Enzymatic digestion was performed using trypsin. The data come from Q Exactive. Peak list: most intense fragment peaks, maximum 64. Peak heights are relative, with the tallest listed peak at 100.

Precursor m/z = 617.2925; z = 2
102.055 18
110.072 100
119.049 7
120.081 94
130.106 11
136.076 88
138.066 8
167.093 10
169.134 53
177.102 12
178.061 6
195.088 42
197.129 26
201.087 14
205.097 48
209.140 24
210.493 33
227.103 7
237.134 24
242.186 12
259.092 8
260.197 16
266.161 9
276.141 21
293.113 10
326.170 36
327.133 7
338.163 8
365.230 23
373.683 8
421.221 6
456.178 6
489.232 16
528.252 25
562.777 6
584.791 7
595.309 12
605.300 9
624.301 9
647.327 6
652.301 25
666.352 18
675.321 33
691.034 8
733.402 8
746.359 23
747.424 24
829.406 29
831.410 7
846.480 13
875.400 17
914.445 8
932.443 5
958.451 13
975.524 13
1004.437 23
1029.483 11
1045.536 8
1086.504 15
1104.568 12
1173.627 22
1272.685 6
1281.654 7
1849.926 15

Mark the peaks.
y2 260.20 | y5 595.31 | y6 666.35 | y7 829.41 | y8 958.45 | y9 1029.48 | y10 1086.50 | b2 205.10 | y2-H2O 242.19 | a2 177.10 | imm E 102.06 | imm F 120.08 | imm Y 136.08

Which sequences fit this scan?
FGAEYAYGDIK (prob. 99%)

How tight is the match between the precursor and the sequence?
The computed m/z is 617.2930; the error is therefore -0.7 ppm.

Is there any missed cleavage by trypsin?
No, none.

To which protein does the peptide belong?
Thioredoxin reductase (trxB, P80880), residues 75 to 85.

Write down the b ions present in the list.
b2.